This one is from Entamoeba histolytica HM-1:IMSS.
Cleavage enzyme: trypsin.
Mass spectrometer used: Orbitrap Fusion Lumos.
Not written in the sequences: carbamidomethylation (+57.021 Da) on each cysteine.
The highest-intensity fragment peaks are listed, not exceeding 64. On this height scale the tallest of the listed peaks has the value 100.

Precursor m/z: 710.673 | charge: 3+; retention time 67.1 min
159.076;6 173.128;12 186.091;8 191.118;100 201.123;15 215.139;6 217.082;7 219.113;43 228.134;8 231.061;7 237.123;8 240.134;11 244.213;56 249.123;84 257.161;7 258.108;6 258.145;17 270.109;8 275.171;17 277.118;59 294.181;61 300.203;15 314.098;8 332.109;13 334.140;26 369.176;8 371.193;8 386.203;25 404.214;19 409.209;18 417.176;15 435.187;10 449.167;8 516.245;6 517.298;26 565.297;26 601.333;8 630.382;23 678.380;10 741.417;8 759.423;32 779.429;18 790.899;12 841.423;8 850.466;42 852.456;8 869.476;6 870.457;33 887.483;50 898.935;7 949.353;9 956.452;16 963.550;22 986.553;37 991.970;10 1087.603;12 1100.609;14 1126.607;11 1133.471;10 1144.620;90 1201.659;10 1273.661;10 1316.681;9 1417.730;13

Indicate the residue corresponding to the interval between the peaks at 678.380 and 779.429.
Between the peaks lies a gap of 101.049, matching threonine (T), for which the residue mass is 101.048.

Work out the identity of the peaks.
- y2 +FK, 294.181
- y3 +D, 409.209
- y5 +GV, 565.297
- y6 +I, 678.380
- y7 +T, 779.429
- y8 +A, 850.466
- y9 +I, 963.550
- y10 +H, 1100.609
- y11 +T, 1201.659
- y11++, 601.333
- y12 +D, 1316.681
- y13 +T, 1417.730
- y14++ +Y, 790.899
- y15++ +T, 841.423
- y16++ +D, 898.935
- y17++ +D, 956.452
- y18++ +A, 991.970
- b2 +FA, 219.113
- b3 +D, 334.140
- b4 +D, 449.167
- a2, 191.118
- DDT-H2O internal, 314.098
- DDT internal, 332.109

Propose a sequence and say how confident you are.
FADDTYTDTHIATIGVDFK [99%]
Likely co-fragmented peptide: FEGTVQELLEQK [z=2] - y2 275.171, b2 277.118, y3 404.214, b4 435.187, y4 517.298, y5 630.382, y6 759.423, y7 887.483, y8 986.553, y9 1087.603, y10 1144.620, y11 1273.661